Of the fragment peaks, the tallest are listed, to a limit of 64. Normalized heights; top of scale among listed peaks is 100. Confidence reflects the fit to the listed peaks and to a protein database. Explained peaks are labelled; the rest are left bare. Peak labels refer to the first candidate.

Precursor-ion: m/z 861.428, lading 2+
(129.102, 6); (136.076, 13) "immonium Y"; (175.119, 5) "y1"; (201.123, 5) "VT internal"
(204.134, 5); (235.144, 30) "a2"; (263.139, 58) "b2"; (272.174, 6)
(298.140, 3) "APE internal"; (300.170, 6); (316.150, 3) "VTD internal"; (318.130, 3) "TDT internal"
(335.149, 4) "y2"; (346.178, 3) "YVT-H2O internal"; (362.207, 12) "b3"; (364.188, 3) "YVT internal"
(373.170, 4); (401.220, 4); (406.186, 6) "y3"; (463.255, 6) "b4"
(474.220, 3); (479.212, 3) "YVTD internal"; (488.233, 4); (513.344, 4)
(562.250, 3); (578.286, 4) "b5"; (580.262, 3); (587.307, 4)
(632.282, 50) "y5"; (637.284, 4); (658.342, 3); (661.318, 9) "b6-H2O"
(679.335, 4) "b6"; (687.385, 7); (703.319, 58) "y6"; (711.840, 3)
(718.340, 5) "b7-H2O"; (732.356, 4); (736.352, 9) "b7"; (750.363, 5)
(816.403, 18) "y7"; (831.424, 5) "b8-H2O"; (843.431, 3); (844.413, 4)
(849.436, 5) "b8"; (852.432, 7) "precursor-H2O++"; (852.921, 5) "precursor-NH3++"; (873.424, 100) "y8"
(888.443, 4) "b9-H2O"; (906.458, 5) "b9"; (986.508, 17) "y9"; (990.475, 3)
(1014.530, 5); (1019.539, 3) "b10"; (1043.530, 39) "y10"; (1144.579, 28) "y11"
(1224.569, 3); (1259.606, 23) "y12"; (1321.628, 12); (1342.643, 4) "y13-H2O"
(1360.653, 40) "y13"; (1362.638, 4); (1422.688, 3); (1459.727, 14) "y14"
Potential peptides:
1) VYVTDTGIGIAPEAC[Carbamidomethyl]R (confidence 99%)
PTMs: carbamidomethylation on C15
Formula: C74H120N20O25S
Share of listed intensity explained: 84%
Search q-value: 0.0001
Neutral mass: 1720.841 Da
Order not shown by the fragments: V1-Y2, P12-E13

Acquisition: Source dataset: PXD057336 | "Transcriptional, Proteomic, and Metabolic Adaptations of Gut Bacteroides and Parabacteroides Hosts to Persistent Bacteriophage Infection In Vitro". Digestion was done with trypsin. Which instrument and fragmentation? Orbitrap Exploris 480 and HCD.